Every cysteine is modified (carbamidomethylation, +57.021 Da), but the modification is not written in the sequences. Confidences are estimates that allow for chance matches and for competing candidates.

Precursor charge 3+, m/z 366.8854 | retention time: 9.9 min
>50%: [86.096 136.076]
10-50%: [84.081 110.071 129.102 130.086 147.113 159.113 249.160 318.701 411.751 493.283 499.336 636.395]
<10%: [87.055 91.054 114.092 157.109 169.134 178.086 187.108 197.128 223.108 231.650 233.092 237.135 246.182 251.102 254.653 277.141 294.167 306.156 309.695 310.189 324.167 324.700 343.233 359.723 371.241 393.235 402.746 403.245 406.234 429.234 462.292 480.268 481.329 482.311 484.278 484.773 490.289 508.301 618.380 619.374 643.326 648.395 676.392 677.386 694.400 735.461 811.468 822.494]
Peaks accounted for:
- 84.081: K-NH3 immonium
- 86.096: L/I immonium
- 110.071: H immonium
- 129.102: y_1-H2O
- 130.086: y_1-NH3
- 136.076: Y immonium
- 147.113: y_1
- 159.113: internal-SV-CO
- 169.134: internal-PV-CO
- 187.108: internal-SV
- 197.128: internal-PV
- 223.108: internal-YS-CO
- 233.092: internal-YS-H2O
- 237.135: internal-VH
- 246.182: y_2
- 249.160: a_2
- 251.102: internal-YS
- 294.167: internal-HR
- 306.156: internal-SVH-H2O
- 310.189: y_5-NH3^2
- 318.701: y_5^2
- 324.167: internal-SVH
- 343.233: y_3
- 359.723: y_6-NH3^2
- 393.235: internal-VHR
- 402.746: y_7-H2O^2
- 411.751: y_7^2
- 480.268: internal-SVHR
- 482.311: y_4-NH3
- 484.278: y_8-H2O^2
- 484.773: y_8-NH3^2
- 490.289: internal-VHRP
- 493.283: y_8^2
- 499.336: y_4
- 619.374: y_5-NH3
- 636.395: y_5
- 735.461: y_6
- 822.494: y_7
Top candidate: LYSVHRPVK - 99%
Modifications: none
Chemical formula: C51H83N15O12
Mass error: -0.2 ppm
Share of listed intensity explained: 89%
Backbone bonds with an ion: 8 of 8
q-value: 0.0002
Source protein: Microfibrillar-associated protein 5 (MFAP5, Q13361)
Location: 94-102
Species: Homo sapiens
Observed mass: 1097.634 Da
Order not shown by the fragments: none

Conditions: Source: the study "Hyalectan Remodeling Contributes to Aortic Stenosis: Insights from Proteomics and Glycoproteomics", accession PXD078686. This sample is of Homo sapiens origin. The proteins had been digested by trypsin. Instrument: Q Exactive HF (fragmentation by HCD).